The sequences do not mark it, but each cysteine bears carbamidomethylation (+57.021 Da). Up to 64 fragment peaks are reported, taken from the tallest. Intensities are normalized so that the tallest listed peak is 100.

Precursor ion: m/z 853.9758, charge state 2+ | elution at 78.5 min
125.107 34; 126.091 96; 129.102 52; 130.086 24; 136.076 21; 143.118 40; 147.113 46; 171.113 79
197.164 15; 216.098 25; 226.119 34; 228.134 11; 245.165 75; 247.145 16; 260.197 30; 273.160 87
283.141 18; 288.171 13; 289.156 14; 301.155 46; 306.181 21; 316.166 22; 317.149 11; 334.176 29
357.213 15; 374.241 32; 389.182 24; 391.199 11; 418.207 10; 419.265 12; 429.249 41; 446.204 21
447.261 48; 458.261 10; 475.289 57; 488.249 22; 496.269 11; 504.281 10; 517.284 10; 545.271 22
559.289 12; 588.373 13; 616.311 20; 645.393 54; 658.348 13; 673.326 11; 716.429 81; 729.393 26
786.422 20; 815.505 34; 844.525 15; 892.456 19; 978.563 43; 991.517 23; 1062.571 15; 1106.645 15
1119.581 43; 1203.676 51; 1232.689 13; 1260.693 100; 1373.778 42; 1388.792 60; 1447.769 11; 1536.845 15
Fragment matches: 147.113 -> y1 +K, 260.197 -> y2 +L, 374.241 -> y3 +N, 475.289 -> y4 +T, 588.373 -> y5 +I, 645.393 -> y6 +G, 716.429 -> y7 +A, 815.505 -> y8 +V, 978.563 -> y9 +Y, 1203.676 -> y11 +PQ, 1260.693 -> y12 +G, 1373.778 -> y13 +L, 1536.845 -> y14 +Y, 171.113 -> b1 +(ac)-K, 334.176 -> b2 +Y, 447.261 -> b3 +L, 504.281 -> b4 +G, 729.393 -> b6 +PQ, 892.456 -> b7 +Y, 991.517 -> b8 +V, 496.269 -> b8++, 1062.571 -> b9 +A, 1119.581 -> b10 +G, 1447.769 -> b13 +ITN, 129.102 -> y1-H2O, 130.086 -> y1-NH3, 357.213 -> y3-NH3, 458.261 -> y4-NH3, 316.166 -> b2-H2O, 317.149 -> b2-NH3, 429.249 -> b3-H2O, 658.348 -> b12-H2O++, 143.118 -> a1, 306.181 -> a2, 419.265 -> a3, 216.098 -> int. TN, 226.119 -> int. PQ, 228.134 -> int. NL, 283.141 -> int. GPQ, 389.182 -> int. PQY, 391.199 -> int. QYV, 446.204 -> int. GPQY, 488.249 -> int. PQYV, 559.289 -> int. PQYVA, 616.311 -> int. PQYVAG, 136.076 -> immonium Y
Interpretation: (ac)-KYLGPQYVAGITNLK
Confidence: near certain
PTMs: acetylation on the N-terminus
Formula: C80H127N19O22
Precursor mass error: -1.9 ppm
Backbone bonds with an ion: 13 of 14
Protein match: Lactotransferrin (LTF, P02788)
Location: 680-694
Species: Homo sapiens
Measured neutral mass: 1705.937 Da
Order not fixed by the main ion series: P5-Q6

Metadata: The material is from Homo sapiens. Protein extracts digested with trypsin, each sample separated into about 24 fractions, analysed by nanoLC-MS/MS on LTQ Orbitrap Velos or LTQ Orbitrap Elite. Method used for fragmentation: HCD.